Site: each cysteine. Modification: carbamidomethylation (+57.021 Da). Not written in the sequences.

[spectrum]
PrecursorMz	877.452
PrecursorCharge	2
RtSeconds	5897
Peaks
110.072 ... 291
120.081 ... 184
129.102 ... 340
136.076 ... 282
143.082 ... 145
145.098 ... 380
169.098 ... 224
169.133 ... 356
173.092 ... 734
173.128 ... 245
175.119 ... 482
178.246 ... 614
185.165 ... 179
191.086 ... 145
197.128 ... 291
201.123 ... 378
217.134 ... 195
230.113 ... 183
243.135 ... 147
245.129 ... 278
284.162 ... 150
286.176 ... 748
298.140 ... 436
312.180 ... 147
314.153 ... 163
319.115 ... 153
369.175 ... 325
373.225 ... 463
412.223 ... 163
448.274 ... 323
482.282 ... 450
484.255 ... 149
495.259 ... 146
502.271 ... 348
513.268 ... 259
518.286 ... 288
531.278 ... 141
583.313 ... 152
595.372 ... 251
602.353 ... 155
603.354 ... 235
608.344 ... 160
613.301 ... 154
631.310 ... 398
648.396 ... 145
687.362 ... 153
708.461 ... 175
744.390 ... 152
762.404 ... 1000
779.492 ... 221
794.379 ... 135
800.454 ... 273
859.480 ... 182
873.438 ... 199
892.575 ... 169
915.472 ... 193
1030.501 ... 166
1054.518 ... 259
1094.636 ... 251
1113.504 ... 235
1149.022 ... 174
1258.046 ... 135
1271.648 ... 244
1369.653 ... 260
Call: TALVDTVYEPFKEEL
Posterior probability: 0.85
Mods: none
Molecular formula: C81H124N16O27
Calculated mass: 1752.8822 Da
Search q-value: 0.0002
Observed mass: 1752.889 Da
Peptide ends: one end was not made by the enzyme
Marked peaks: imm(F) (120.081); imm(Y) (136.076); a2 (145.098); b2 (173.092); y2-H2O (243.135); b3 (286.176); internal PFK (373.225); y4 (518.286); b6-H2O (583.313); internal PFKEE (631.310); y6-H2O (744.390); y6 (762.404); y7-H2O (873.438); y8 (1054.518); y11 (1369.653)

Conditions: Taxon: Moorella thermoacetica ATCC 39073. The sample: strain: ATCC 39073. The digestion used trypsin. The peptide ions were fragmented by HCD; the mass spectrometer was Orbitrap Fusion Lumos.